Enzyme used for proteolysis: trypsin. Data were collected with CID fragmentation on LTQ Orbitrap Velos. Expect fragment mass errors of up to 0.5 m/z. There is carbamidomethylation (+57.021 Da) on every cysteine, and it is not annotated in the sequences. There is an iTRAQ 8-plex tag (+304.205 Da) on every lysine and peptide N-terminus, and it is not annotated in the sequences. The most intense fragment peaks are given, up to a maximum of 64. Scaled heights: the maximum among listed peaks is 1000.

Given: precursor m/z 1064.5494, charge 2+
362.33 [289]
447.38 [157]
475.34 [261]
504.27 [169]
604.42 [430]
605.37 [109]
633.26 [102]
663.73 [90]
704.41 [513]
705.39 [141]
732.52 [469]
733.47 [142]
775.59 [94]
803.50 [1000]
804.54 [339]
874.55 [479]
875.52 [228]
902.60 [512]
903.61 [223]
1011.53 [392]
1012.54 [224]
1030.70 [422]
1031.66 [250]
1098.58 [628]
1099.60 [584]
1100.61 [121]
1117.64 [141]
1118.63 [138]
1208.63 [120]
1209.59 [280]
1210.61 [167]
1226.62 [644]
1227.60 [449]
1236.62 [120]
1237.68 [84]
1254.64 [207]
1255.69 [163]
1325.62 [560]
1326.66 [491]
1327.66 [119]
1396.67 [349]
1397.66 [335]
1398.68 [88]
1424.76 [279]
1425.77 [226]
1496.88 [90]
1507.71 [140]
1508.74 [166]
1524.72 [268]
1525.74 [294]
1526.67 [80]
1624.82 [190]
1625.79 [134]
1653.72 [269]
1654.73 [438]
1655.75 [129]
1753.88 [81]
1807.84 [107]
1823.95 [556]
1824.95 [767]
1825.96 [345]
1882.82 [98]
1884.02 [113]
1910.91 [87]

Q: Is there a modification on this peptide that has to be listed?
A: Modifications to report: none.

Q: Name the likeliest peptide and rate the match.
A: GIEQAVQSHAVAEEEAR
How sure: 0.99

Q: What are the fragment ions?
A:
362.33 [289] [b1]
447.38 [157] [a2]
475.34 [261] [b2]
504.27 [169] [y4]
604.42 [430] [b3]
605.37 [109] [b3 iso1]
633.26 [102] [y5]
663.73 [90] [unknown]
704.41 [513] [y6]
705.39 [141] [y6 iso1]
732.52 [469] [b4]
733.47 [142] [b4 iso1]
775.59 [94] [a5]
803.50 [1000] [b5 or y7]
804.54 [339] [unknown]
874.55 [479] [y8]
875.52 [228] [y8 iso1]
902.60 [512] [b6]
903.61 [223] [b6 iso1]
1011.53 [392] [y9]
1012.54 [224] [unknown]
1030.70 [422] [b7]
1031.66 [250] [b7 iso1]
1098.58 [628] [y10]
1099.60 [584] [unknown]
1100.61 [121] [unknown]
1117.64 [141] [b8]
1118.63 [138] [unknown]
1208.63 [120] [y11-H2O]
1209.59 [280] [y11-NH3]
1210.61 [167] [y11-NH3 iso1]
1226.62 [644] [y11]
1227.60 [449] [y11 iso1]
1236.62 [120] [b9-H2O]
1237.68 [84] [unknown]
1254.64 [207] [b9]
1255.69 [163] [b9 iso1]
1325.62 [560] [y12]
1326.66 [491] [y12 iso1]
1327.66 [119] [unknown]
1396.67 [349] [y13]
1397.66 [335] [y13 iso1]
1398.68 [88] [unknown]
1424.76 [279] [b11]
1425.77 [226] [b11 iso1]
1496.88 [90] [unknown]
1507.71 [140] [y14-NH3]
1508.74 [166] [unknown]
1524.72 [268] [y14]
1525.74 [294] [y14 iso1]
1526.67 [80] [unknown]
1624.82 [190] [b13]
1625.79 [134] [b13 iso1]
1653.72 [269] [y15]
1654.73 [438] [unknown]
1655.75 [129] [unknown]
1753.88 [81] [b14]
1807.84 [107] [unknown]
1823.95 [556] [unknown]
1824.95 [767] [unknown]
1825.96 [345] [unknown]
1882.82 [98] [unknown]
1884.02 [113] [unknown]
1910.91 [87] [unknown]